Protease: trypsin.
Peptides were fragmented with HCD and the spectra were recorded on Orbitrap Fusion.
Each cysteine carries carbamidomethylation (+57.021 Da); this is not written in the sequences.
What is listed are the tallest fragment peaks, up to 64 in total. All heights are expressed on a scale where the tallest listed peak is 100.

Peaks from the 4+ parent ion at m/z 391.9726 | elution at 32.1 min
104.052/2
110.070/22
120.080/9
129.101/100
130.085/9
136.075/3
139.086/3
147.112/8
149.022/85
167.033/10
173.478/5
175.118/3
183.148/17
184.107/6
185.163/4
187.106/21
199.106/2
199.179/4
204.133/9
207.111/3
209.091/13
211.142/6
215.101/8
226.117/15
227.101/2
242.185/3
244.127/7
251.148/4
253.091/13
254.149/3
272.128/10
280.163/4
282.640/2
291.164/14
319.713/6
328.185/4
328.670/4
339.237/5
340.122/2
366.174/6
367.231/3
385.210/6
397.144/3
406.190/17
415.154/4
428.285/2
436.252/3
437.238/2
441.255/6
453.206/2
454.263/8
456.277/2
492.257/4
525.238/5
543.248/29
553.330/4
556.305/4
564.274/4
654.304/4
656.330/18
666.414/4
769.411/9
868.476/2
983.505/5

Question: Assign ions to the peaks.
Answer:
* 147.112 = y1
* 204.133 = y2
* 291.164 = y3
* 406.190 = y4
* 543.248 = y5
* 272.128 = y5++
* 656.330 = y6
* 328.670 = y6++
* 769.411 = y7
* 385.210 = y7++
* 868.476 = y8
* 983.505 = y9
* 492.257 = y9++
* 556.305 = y10++
* 441.255 = y12+++
* 244.127 = b2
* 454.263 = b4
* 129.101 = y1-H2O
* 130.085 = y1-NH3
* 187.106 = y2-NH3
* 525.238 = y5-H2O
* 226.117 = b2-H2O
* 227.101 = b2-NH3
* 436.252 = b4-H2O
* 437.238 = b4-NH3
* 328.185 = internal DVI
* 339.237 = internal KPL
* 340.122 = internal HDS
* 366.174 = internal IHD
* 397.144 = internal HDSG
* 453.206 = internal IHDS
* 456.277 = internal LKDV
* 553.330 = internal PLKDV
* 666.414 = internal PLKDVI
* 110.070 = imm. H

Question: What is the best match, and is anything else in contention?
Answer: DKPLKDVIIHDSGK [0.99]

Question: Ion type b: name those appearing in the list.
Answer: b2 and b4.

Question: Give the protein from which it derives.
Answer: DEP domain-containing protein 7 (H4Q32_018688, A0ABQ8LCX1), residues 786 to 799; number of other genes with the same peptide: 1.

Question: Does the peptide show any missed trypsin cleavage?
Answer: Cleavage was missed after K5, for a total of 1.

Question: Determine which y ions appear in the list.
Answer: y1, y2, y3, y4, y5, y6, y7, y8, y9, y10 and y12.